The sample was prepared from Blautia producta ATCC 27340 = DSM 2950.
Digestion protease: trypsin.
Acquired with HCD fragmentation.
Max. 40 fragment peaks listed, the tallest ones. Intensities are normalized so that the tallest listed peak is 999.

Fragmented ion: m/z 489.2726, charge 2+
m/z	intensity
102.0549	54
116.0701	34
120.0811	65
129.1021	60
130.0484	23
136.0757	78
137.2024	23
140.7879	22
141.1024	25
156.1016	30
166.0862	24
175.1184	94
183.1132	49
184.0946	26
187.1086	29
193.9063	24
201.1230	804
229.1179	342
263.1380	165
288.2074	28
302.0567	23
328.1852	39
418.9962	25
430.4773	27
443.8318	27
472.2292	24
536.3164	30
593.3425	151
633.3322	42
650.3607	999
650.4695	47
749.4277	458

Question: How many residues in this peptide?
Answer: Peptide length = 9 residues.

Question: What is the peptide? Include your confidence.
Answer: DLVGGFTLR [99%]

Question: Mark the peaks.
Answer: 120.0811 = imm(F) | 175.1184 = y1 | 201.1230 = a2 | 229.1179 = b2 | 328.1852 = b3 | 536.3164 = y4 | 593.3425 = y5 | 633.3322 = y6-NH3 | 650.3607 = y6 | 749.4277 = y7